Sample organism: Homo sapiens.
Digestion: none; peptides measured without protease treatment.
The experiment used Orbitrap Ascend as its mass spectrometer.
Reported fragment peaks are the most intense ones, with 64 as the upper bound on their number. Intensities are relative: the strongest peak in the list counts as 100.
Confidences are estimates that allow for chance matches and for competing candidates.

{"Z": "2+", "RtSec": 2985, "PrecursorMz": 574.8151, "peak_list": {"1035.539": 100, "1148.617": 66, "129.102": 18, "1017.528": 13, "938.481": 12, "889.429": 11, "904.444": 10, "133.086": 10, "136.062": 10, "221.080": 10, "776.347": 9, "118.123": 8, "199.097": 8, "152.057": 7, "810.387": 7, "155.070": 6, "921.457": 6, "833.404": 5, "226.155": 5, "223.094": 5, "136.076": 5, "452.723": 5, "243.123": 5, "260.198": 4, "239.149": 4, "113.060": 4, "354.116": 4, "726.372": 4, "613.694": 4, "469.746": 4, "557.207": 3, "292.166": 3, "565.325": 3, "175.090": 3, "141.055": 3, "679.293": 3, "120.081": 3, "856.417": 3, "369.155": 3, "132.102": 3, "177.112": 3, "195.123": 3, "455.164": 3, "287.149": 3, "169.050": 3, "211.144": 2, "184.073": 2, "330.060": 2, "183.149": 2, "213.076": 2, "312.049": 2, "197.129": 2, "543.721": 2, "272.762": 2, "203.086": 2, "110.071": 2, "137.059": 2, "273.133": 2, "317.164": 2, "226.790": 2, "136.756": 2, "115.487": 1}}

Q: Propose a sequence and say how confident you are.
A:
1) IPKEEEYKL (99%)

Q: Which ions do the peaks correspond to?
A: 132.102 y1 | 260.198 y2 | 810.387 y6 | 938.481 y7 | 469.746 y7++ | 1035.539 y8 | 211.144 b2 | 726.372 b6 | 889.429 b7 | 1017.528 b8 | 921.457 y7-NH3 | 183.149 a2 | 1148.617 prec | 776.347 internal-PKEEEY | 136.076 immonium Y

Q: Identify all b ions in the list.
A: b2, b6, b7 and b8.

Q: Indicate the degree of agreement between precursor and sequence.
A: The computed m/z is 574.8135; the error is therefore +2.7 ppm.

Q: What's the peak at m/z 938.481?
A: m/z 938.481 represents y7, namely the last 7 residues (KEEEYKL), charge 1+.